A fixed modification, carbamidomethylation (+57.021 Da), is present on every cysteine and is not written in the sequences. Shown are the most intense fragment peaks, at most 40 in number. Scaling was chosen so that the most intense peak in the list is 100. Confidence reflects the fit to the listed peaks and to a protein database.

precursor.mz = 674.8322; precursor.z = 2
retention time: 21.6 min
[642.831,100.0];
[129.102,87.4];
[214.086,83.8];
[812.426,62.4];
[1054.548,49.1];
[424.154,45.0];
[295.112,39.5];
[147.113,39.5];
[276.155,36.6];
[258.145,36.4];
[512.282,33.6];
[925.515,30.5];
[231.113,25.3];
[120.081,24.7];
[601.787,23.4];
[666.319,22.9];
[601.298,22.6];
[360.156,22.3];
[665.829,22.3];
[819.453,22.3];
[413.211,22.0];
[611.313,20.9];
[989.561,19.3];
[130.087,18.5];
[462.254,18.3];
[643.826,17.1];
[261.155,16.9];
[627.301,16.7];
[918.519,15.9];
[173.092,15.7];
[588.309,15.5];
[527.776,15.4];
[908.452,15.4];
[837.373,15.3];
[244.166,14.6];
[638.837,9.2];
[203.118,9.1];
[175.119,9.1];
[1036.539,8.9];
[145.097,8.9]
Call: FM[+15.9949]EIGKDVHEK - secure, 99%
Formula: C59H93N15O19S
Calculated mass: 1347.6493 Da
Precursor mass error: +0.4 ppm
Intensity explained: 72%
Measured neutral mass: 1347.650 Da
Residues the ladder does not order: G5-K6
Fragment matches: 120.081: imm F | 129.102: y1-H2O | 130.087: y1-NH3 | 147.113: y1 | 231.113: b2-CH4SO | 258.145: y2-H2O | 276.155: y2 | 295.112: b2 | 360.156: b3-CH4SO | 413.211: y3 | 424.154: b3 | 512.282: y4 | 527.776: y9^2 | 601.298: y10^2 | 601.787: b10^2 | 627.301: y5 | 642.831: parent-CH4SO^2 | 665.829: parent-H2O^2 | 666.319: parent-NH3^2 | 812.426: y7 | 837.373: b7 | 925.515: y8 | 1036.539: y9-H2O | 1054.548: y9

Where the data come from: Proteins were digested with trypsin.